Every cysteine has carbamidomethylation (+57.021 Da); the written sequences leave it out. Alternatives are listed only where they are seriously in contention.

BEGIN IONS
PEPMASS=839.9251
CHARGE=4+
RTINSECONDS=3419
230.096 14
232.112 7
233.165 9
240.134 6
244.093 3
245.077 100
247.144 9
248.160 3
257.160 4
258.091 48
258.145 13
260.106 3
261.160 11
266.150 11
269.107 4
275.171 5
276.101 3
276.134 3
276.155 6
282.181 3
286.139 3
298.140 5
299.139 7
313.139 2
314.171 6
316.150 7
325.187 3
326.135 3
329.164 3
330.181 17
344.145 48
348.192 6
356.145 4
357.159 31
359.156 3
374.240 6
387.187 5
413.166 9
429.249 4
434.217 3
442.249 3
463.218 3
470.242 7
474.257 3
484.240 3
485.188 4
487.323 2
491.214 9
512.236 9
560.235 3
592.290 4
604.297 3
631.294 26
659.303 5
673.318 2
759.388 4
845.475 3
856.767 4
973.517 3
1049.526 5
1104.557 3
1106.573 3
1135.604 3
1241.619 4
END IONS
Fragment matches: y2 (276.16), y5 (631.29), y5++ (316.15), y6 (759.39), y8 (973.52), y9 (1104.56), y10 (1241.62), y19++ (1049.53), b2 (245.08), b3 (344.15), b4 (491.21), b5 (604.30), y2-H2O (258.15), y3-H2O (387.19), b3-H2O (326.14), b6-H2O (673.32), a4 (463.22), int. PC-CO (230.10), int. CV-CO (232.11), int. FL-CO (233.17), int. VF (247.14), int. PC (258.09), int. CV (260.11), int. FL (261.16), int. HM (269.11), int. FLS-H2O (330.18), int. FLS (348.19), int. PEE (356.15), int. VPC (357.16), int. PCVL (470.24), int. KPEE (484.24), int. PEEE (485.19)
Possible peptides: {"DEVFLSVPCVLGNSGLTDVIHMTLKPEEEK": "probable, 90%"}
Elemental formula: C147H238N36O49S2
Cleavages seen: 11 of 29
Order not shown by the fragments: D1-E2, S6-L11, G12-I20, T23-L24, P26-E28, E29-K30

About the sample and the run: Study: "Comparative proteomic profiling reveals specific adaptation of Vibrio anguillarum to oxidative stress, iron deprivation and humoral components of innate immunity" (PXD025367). The sample: organism: Vibrio anguillarum. The protein sample was treated with trypsin for digestion. MS2 spectra: HCD, acquired on Q Exactive.